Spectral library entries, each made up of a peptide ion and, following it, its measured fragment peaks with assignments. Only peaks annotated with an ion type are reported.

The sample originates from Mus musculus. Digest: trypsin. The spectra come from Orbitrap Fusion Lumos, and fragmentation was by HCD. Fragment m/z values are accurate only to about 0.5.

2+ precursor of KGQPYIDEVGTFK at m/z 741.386
120.24 = 12 Imm-F
129.14 = 30 y1-18
136.03 = 9 Imm-Y
147.13 = 11 y1
294.14 = 22 y2
296.23 = 14 b3-18
297.23 = 26 b3-17
314.26 = 41 b3
395.35 = 6 y3
452.40 = 27 y4
551.37 = 16 y5
663.33 = 5 y6-17
680.41 = 10 y6
687.56 = 5 b6
774.50 = 6 a7
795.43 = 36 y7
796.50 = 10 y7 iso1
931.62 = 23 b8
1071.70 = 10 y9
1087.79 = 12 b10
1150.58 = 6 y10-18
1168.66 = 100 y10
1169.66 = 47 y10 iso1
1188.58 = 12 b11
1189.73 = 8 b11 iso1
1318.68 = 4 b12-17
1335.81 = 11 b12
1336.82 = 9 b12 iso1
1353.82 = 26 y12
1354.68 = 17 y12 iso1
Match confidence: 99%